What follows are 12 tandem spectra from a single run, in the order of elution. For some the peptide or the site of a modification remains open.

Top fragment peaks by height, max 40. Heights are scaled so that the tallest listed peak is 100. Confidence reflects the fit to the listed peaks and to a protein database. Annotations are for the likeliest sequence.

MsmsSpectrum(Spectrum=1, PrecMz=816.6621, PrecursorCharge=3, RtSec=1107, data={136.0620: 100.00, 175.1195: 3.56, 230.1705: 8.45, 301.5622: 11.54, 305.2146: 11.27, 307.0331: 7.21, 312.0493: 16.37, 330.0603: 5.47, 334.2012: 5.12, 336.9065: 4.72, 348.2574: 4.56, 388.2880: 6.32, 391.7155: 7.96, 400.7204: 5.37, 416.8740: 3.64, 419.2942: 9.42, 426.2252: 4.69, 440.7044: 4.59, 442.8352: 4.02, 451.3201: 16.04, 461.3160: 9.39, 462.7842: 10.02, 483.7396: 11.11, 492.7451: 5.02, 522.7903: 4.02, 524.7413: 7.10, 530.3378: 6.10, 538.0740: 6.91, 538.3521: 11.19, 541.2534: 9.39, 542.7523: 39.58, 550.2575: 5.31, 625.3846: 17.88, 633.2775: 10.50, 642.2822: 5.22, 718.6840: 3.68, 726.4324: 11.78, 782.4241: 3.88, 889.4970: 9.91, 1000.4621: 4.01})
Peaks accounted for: 305.2146: whole tag, 334.2012: b3-H3PO4++, 391.7155: b4-H3PO4++, 440.7044: b4++, 451.3201: y1, 461.3160: b1, 492.7451: b6-H3PO4++, 530.3378: b2-H3PO4, 538.3521: y2, 542.7523: y6++, 550.2575: b7-H3PO4++, 625.3846: y3, 726.4324: y4, 782.4241: b4-H3PO4
Candidate: (tmtpro)-RS(ph)HDSDDS(ph)DY(ph)TSSK(tmtpro)
Reliability: 0.85
Close rivals: (tmtpro)-RS(ph)HDS(ph)DDS(ph)DYTSSK(tmtpro), 0.05
Modified residues: a TMTpro tag on the N-terminus, phosphorylation on S2, phosphorylation on S8, phosphorylation on Y10 and a TMTpro tag on K14; Molecular formula: C78[13C]14H147N22[15N]4O45P3; Precursor mass error: +2.7 ppm; Matched intensity: 36%; Backbone bonds with an ion: 7 of 13; Source protein: G patch domain-containing protein 8 (Gpatch8, A2A6A1); Measured neutral mass: 2446.964 Da; Stretches of unproven order: S2-D4, S5-S8, D9-Y10

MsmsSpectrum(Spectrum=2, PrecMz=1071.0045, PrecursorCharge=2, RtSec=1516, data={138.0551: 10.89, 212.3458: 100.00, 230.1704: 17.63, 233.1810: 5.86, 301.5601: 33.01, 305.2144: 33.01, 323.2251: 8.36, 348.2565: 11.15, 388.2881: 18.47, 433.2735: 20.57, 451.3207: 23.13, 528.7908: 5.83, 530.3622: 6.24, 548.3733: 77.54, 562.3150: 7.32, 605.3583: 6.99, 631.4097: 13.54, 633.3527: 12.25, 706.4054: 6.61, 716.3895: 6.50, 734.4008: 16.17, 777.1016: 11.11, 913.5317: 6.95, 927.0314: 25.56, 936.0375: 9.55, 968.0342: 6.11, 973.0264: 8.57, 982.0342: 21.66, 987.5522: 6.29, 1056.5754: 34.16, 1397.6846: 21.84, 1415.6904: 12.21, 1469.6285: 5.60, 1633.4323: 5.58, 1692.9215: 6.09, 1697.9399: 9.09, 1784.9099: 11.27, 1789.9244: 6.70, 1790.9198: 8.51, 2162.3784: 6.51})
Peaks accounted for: 305.2144: whole tag, 433.2735: b1, 451.3207: y1, 528.7908: b7-H3PO4++, 530.3622: y2-H2O, 548.3733: y2, 562.3150: b2, 605.3583: a3, 631.4097: y3-H3PO4, 633.3527: b3, 706.4054: a4, 716.3895: b4-H2O, 734.4008: b4, 987.5522: b6, 1056.5754: b7-H3PO4
Candidate: (tmtpro)-QEATPRS(ph)PC(cam)T(ph)PK(tmtpro) at M+1
Reliability: 0.90
Modified residues: a TMTpro tag on the N-terminus, phosphorylation on S7, carbamidomethylation on C9, phosphorylation on T10 and a TMTpro tag on K12; Molecular formula: C72[13C]14H146N20[15N]4O32P2S; Matched intensity: 42%; Backbone bonds with an ion: 7 of 11; Source protein: Microtubule-associated protein 1A (Map1a, Q9QYR6); Measured neutral mass: 2139.994 Da (M+1 peak); Stretches of unproven order: P5-R6, S7-T10

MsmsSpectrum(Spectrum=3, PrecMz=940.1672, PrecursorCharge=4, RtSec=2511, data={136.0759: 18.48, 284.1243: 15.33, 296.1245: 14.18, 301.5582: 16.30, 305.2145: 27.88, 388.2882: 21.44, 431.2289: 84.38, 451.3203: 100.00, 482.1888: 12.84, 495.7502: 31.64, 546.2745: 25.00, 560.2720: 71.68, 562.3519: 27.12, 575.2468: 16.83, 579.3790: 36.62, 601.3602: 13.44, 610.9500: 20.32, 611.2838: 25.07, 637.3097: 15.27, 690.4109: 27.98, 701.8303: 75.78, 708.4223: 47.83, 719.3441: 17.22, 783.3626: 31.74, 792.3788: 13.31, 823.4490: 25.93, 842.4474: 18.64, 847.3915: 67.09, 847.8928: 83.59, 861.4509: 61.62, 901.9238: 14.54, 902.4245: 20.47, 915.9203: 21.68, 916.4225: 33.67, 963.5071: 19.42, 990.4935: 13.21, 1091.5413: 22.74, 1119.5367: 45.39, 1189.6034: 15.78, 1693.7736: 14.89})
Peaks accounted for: 136.0759: Imm-Y, 284.1243: internal EPG, 305.2145: whole tag, 431.2289: b7++, 451.3203: y1, 495.7502: b8++, 560.2720: b9++, 562.3519: y2-NH3, 575.2468: internal PGEYQ, 579.3790: y2, 610.9500: b15+++, 611.2838: b15+++ iso1, 637.3097: b11++, 690.4109: y3-H2O, 701.8303: b12++, 708.4223: y3, 783.3626: b13++, 823.4490: y4, 847.3915: b14++, 847.8928: b14++ iso1, 861.4509: b7, 915.9203: b15++, 916.4225: b15++ iso1, 963.5071: y6-H3PO4, 990.4935: b8, 1091.5413: a9, 1119.5367: b9, 1189.6034: y8-H3PO4, 1693.7736: b14
Candidate: (tmtpro)-RGGGGGDEEPGEYQHIQTES(ph)PES(ph)ADEQK(tmtpro) at M+2
Reliability: 0.85
Close rivals: (tmtpro)-RGGGGGDEEPGEYQHIQT(ph)ESPES(ph)ADEQK(tmtpro) at M+2, 0.15
Modified residues: a TMTpro tag on the N-terminus, phosphorylation on S20, phosphorylation on S23 and a TMTpro tag on K28; Molecular formula: C137[13C]14H235N39[15N]4O64P2; Matched intensity: 85%; Backbone bonds with an ion: 12 of 27; Source protein: A-kinase anchor protein 12 (Akap12, Q9WTQ5); Measured neutral mass: 3756.640 Da (M+2 peak); Stretches of unproven order: R1-D7, P10-G11, I16-A24

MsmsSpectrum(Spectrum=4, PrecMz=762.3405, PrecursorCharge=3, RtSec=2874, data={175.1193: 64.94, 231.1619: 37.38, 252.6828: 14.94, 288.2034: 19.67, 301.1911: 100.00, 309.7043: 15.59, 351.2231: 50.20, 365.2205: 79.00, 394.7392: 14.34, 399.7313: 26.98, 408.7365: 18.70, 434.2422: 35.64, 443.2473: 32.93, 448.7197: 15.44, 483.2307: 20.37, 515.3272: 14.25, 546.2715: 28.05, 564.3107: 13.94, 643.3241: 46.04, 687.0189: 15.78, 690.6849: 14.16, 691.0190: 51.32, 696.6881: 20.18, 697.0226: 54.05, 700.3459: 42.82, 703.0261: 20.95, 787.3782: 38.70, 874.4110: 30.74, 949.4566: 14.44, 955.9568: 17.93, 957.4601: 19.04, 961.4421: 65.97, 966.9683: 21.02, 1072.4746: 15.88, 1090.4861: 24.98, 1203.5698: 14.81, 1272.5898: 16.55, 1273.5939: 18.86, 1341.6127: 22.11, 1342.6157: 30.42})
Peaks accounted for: none made
Candidate: no confident match
Measured neutral mass: 2284.000 Da

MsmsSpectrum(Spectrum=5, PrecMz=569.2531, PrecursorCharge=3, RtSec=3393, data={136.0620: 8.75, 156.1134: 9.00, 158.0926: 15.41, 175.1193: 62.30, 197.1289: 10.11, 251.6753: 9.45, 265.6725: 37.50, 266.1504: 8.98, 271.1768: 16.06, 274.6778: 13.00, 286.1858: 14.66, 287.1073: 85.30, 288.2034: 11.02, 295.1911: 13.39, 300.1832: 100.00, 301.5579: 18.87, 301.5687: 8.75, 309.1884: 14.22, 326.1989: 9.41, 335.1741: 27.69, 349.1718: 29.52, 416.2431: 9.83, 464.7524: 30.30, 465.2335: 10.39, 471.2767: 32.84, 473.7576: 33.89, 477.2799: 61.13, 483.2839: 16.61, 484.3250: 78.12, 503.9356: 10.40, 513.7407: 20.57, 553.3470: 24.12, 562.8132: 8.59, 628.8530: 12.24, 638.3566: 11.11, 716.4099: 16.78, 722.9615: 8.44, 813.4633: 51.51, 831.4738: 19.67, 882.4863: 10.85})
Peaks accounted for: 158.0926: y1-NH3, 175.1193: y1, 265.6725: b2-H3PO4++, 271.1768: y2-NH3, 288.2034: y2, 349.1718: b3-H3PO4++, 484.3250: y4, 553.3470: y5-H3PO4, 716.4099: y6-H3PO4, 813.4633: y7-H3PO4
Candidate: (tmtpro)-S(ph)RS(ph)PYS(ph)PVLR
Reliability: 0.99
Modified residues: a TMTpro tag on the N-terminus, phosphorylation on S1, phosphorylation on S3 and phosphorylation on S6; Molecular formula: C59[13C]7H112N17[15N]2O27P3; Precursor mass error: +0.7 ppm; Matched intensity: 35%; Backbone bonds with an ion: 3 of 9; Source protein: Cyclin-dependent kinase 13 (Cdk13, Q69ZA1); Measured neutral mass: 1704.737 Da; Stretches of unproven order: S1-S6, P7-V8

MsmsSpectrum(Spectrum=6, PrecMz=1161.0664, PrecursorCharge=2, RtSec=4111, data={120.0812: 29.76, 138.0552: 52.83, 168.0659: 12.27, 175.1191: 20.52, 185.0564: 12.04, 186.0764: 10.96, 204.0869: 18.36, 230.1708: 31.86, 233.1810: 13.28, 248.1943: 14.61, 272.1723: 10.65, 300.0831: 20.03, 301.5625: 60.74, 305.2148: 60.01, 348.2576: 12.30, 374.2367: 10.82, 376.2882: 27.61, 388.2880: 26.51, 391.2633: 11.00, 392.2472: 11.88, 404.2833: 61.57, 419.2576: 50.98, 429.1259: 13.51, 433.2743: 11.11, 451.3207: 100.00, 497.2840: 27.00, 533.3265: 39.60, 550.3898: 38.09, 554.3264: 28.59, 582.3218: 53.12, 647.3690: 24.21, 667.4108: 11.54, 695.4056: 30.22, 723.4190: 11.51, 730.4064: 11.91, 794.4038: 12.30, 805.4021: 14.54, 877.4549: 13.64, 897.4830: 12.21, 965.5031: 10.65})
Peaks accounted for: 305.2148: whole tag, 391.2633: a1, 419.2576: b1, 451.3207: y1, 550.3898: y2, 554.3264: a2, 582.3218: b2, 667.4108: a3, 695.4056: b3, 965.5031: b6-H3PO4
Candidate: (tmtpro)-NYIS(ph)NSAQS(ph)NGAVVK(tmtpro) at M+1
Reliability: 0.60
Close rivals: (tmtpro)-NYISNS(ph)AQS(ph)NGAVVK(tmtpro) at M+1, 0.15
Measured neutral mass: 2320.118 Da (M+1 peak)

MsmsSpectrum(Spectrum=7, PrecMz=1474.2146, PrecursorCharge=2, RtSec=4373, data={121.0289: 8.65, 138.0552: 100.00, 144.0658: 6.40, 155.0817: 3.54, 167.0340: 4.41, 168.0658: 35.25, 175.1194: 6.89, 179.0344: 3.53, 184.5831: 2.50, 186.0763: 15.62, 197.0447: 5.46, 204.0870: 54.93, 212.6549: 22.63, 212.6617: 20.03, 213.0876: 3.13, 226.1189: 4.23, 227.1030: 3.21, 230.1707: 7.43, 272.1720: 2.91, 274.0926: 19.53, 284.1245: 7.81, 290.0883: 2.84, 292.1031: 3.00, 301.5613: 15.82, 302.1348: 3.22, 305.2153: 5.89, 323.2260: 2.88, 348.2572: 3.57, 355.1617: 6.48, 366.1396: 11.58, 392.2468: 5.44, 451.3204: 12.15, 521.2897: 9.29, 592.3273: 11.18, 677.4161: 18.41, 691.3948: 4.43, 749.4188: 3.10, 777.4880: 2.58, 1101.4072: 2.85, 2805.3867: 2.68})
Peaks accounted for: 305.2153: whole tag, 392.2468: b1, 451.3204: y1, 521.2897: b2, 592.3273: b3, 677.4161: y3, 691.3948: b4
Candidate: (tmtpro)-SEAVGPEPGSSGEETS(ph)DAVVPEK(tmtpro) at M+1
Reliability: 0.35
Close rivals: (tmtpro)-SEAVGPEPGSSGEET(ph)SDAVVPEK(tmtpro) at M+1, 0.25; (tmtpro)-SEAVGPEPGSS(ph)GEETSDAVVPEK(tmtpro) at M+1, 0.15; (tmtpro)-SEAVGPEPGS(ph)SGEETSDAVVPEK(tmtpro) at M+1, 0.10
Measured neutral mass: 2946.415 Da (M+1 peak)

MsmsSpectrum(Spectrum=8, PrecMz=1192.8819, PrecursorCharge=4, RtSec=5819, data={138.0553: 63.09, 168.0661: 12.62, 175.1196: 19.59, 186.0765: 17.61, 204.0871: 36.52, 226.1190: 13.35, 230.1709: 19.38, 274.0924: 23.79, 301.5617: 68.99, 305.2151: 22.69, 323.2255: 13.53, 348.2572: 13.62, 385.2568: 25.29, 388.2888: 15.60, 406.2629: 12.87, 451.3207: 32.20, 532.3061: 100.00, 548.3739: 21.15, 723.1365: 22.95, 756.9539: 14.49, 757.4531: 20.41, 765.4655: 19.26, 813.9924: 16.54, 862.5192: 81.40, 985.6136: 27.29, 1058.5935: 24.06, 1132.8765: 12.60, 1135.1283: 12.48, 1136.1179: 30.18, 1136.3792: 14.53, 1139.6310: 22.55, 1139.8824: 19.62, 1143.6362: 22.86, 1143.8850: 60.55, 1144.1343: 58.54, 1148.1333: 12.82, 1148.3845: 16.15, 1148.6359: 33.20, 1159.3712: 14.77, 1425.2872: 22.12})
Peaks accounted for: 305.2151: whole tag, 406.2629: b1, 451.3207: y1, 532.3061: b3-H3PO4, 548.3739: y2, 756.9539: y11-NH3++, 757.4531: y11-NH3++ iso1, 765.4655: y11++, 813.9924: y12++, 862.5192: y13++, 985.6136: y6
Candidate: (tmtpro)-TGS(ph)PLTVATGASS(ph)PARPATPLVPC(cam)STTPPPPPPRPPSRPK(tmtpro) at M+2
Reliability: 0.15
Close rivals: (tmtpro)-TGS(ph)PLTVATGASSPARPATPLVPC(cam)STT(ph)PPPPPPRPPSRPK(tmtpro) at M+2, 0.15; (tmtpro)-TGS(ph)PLTVATGASSPARPAT(ph)PLVPC(cam)STTPPPPPPRPPSRPK(tmtpro) at M+2, 0.10; (tmtpro)-TGS(ph)PLTVATGASSPARPATPLVPC(cam)S(ph)TTPPPPPPRPPSRPK(tmtpro) at M+2, 0.05
Measured neutral mass: 4767.498 Da (M+2 peak)

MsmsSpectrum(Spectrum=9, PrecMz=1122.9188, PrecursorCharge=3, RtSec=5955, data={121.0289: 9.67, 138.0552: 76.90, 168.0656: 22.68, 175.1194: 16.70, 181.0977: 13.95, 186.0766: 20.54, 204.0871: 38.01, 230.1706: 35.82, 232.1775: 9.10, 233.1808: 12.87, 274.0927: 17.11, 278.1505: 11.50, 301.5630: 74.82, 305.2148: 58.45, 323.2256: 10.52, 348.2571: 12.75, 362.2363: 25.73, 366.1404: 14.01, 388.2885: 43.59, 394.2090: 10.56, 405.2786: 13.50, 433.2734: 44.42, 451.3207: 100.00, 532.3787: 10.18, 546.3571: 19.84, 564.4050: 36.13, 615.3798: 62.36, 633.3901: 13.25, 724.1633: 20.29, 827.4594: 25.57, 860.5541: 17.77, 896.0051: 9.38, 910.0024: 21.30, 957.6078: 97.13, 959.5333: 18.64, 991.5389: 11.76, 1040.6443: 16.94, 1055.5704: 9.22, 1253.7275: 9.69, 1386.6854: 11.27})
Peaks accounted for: 305.2148: whole tag, 362.2363: b1, 394.2090: internal PPAQ, 405.2786: a2, 433.2734: b2, 451.3207: y1, 532.3787: internal K(tmtpro)V, 546.3571: b3, 564.4050: y2, 615.3798: b4-H3PO4, 827.4594: b6-H3PO4, 860.5541: y5, 957.6078: y6, 1040.6443: y7-H3PO4, 1055.5704: b8-H3PO4
Candidate: (tmtpro)-GAIS(ph)PDVESQDK(tmtpro)VPDT(ph)PPAQLK(tmtpro) at M+2
Reliability: 0.90
Close rivals: (tmtpro)-GAISPDVES(ph)QDK(tmtpro)VPDT(ph)PPAQLK(tmtpro) at M+2, 0.10
Modified residues: a TMTpro tag on the N-terminus, phosphorylation on S4, a TMTpro tag on K12, phosphorylation on T16 and a TMTpro tag on K22; Molecular formula: C123[13C]21H239N29[15N]6O51P2; Matched intensity: 50%; Backbone bonds with an ion: 7 of 21; Source protein: FH1/FH2 domain-containing protein 3 (Fhod3, Q76LL6); Measured neutral mass: 3365.735 Da (M+2 peak); Stretches of unproven order: S4-T16, P18-Q20

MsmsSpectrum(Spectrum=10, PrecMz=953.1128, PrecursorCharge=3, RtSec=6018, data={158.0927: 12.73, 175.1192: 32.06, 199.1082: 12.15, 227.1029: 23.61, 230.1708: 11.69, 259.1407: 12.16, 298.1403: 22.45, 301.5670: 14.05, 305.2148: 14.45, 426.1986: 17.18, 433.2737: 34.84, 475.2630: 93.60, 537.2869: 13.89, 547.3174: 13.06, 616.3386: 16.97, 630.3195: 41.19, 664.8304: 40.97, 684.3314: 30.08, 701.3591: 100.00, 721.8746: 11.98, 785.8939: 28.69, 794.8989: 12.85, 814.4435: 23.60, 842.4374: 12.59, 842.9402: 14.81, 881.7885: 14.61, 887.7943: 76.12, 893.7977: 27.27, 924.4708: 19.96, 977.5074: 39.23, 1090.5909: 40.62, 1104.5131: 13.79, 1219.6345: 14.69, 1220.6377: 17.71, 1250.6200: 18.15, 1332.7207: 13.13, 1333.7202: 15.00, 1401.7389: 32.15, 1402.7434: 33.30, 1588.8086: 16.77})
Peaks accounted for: 158.0927: y1-NH3, 175.1192: y1, 199.1082: internal PE-CO, 227.1029: internal PE, 259.1407: y2-NH3, 298.1403: internal PEA, 305.2148: whole tag, 426.1986: internal PEAQ, 433.2737: b1, 475.2630: y4, 537.2869: b7-H3PO4++, 547.3174: b2, 616.3386: b3-H3PO4, 630.3195: b9-H3PO4++, 684.3314: y6-NH3, 701.3591: y6, 814.4435: y7, 977.5074: y8, 1090.5909: y9, 1219.6345: y10, 1220.6377: y10 iso1, 1332.7207: y11, 1333.7202: y11 iso1, 1401.7389: y12-H3PO4, 1402.7434: y12-H3PO4 iso1
Candidate: (tmtpro)-QNS(ph)ATERADS(ph)IEIYIPEAQTR at M+1
Reliability: 0.90
Close rivals: (tmtpro)-QNSAT(ph)ERADS(ph)IEIYIPEAQTR at M+1, 0.10
Modified residues: a TMTpro tag on the N-terminus, phosphorylation on S3 and phosphorylation on S10; Molecular formula: C108[13C]7H189N31[15N]2O47P2; Matched intensity: 68%; Backbone bonds with an ion: 10 of 20; Source protein: Disks large-associated protein 2 (Dlgap2, Q8BJ42); Measured neutral mass: 2856.317 Da (M+1 peak); Stretches of unproven order: S3-S10, P16-E17, A18-T20

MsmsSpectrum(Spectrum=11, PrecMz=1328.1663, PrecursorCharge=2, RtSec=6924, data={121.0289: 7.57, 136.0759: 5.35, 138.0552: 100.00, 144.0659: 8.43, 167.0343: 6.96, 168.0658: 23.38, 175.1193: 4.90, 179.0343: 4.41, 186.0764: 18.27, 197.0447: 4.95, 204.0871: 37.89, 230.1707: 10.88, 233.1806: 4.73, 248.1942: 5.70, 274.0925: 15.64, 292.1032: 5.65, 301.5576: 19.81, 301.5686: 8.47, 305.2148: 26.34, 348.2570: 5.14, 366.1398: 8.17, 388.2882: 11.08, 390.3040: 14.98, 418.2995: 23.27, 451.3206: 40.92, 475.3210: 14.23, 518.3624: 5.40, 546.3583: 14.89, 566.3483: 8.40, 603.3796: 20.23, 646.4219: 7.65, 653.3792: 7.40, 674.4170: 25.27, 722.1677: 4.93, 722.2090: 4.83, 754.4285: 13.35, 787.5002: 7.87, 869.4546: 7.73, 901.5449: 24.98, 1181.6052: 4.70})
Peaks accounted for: 136.0759: Imm-Y, 305.2148: whole tag, 390.3040: a1, 418.2995: b1, 451.3206: y1, 475.3210: b2, 518.3624: a3, 546.3583: b3, 566.3483: y2, 603.3796: b4, 646.4219: a5, 653.3792: y3, 674.4170: b5, 754.4285: y4, 787.5002: b6, 869.4546: y5, 901.5449: b7
Candidate: (tmtpro)-LGAGALNPGS(ph)YASLEDTSDK(tmtpro) at M+1
Reliability: 0.40
Close rivals: (tmtpro)-LGAGALNPGSYAS(ph)LEDTSDK(tmtpro) at M+1, 0.35; (tmtpro)-LGAGALNPGSY(ph)ASLEDTSDK(tmtpro) at M+1, 0.20
Source protein: CLIP-associating protein 2 (Clasp2, Q8BRT1); Measured neutral mass: 2654.318 Da (M+1 peak)

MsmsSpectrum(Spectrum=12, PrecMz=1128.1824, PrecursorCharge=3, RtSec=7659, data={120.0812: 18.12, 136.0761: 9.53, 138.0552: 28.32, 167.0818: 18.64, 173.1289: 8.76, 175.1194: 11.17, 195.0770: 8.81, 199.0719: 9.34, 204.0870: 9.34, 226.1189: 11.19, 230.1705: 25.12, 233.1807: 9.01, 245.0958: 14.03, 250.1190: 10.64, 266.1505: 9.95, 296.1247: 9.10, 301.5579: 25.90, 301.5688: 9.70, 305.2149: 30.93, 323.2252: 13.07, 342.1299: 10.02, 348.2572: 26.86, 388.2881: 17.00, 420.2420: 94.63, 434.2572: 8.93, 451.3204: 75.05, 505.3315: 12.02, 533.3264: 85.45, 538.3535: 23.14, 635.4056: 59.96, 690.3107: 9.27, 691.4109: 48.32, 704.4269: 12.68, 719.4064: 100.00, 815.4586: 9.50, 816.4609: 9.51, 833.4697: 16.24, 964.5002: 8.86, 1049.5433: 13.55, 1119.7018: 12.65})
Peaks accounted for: 120.0812: Imm-F, 245.0958: internal PM(ox), 305.2149: whole tag, 342.1299: internal PED, 420.2420: b1, 451.3204: y1, 505.3315: a2, 533.3264: b2, 538.3535: y2, 635.4056: y3, 691.4109: a3, 704.4269: y4-H3PO4, 719.4064: b3, 816.4609: b4, 833.4697: y5-H3PO4, 1049.5433: y7-H3PO4
Candidate: (tmtpro)-DLWPM(ox)VS(ph)PEDTQSLSFSEES(ph)PSK(tmtpro) at M+2
Reliability: 0.80
Measured neutral mass: 3381.525 Da (M+2 peak)

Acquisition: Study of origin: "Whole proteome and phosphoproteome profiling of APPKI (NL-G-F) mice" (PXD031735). Sample species: Mus musculus. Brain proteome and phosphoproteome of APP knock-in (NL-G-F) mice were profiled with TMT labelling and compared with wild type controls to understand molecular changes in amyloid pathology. Brains lysed, digested, labeled with 16 TMT tags and pooled; basic pH RP fractionation, 95% phosphopeptide enrichment and 5% whole proteome; nano-LC 2.5 h (proteome) or 4 h (phospho) gradient on Q Exactive HF. Conditions of this sample: material: brain. Enzymatic digestion was performed using trypsin. Fragmentation was carried out by HCD, with Q Exactive HF as the instrument.